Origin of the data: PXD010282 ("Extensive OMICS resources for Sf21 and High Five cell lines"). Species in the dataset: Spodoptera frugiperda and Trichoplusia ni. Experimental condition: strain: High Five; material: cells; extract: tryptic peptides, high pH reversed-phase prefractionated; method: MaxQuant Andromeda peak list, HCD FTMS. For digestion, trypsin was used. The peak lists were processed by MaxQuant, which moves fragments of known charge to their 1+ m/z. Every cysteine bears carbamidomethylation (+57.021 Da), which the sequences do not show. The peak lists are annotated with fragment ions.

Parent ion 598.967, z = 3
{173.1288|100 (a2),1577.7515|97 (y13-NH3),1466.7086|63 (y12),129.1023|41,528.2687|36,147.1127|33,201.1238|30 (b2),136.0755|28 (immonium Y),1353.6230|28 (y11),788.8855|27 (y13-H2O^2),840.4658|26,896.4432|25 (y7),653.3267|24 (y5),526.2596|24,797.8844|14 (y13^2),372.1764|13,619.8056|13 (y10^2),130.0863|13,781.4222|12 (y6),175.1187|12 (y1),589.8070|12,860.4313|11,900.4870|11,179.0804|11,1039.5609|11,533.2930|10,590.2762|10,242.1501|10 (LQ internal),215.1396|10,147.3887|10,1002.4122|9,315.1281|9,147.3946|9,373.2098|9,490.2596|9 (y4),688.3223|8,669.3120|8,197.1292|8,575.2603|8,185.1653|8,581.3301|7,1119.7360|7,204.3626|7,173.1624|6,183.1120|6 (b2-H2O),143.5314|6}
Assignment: SLQLDNDLDKYDTVR
Reliability: high
Modifications: none; Formula: C76H123N21O29; Matched intensity: 56%; Protein match: Uncharacterized protein LOC113492773 isoform X1 (LOC113492773, A0A7E5VDA6); Measured neutral mass: 1793.879 Da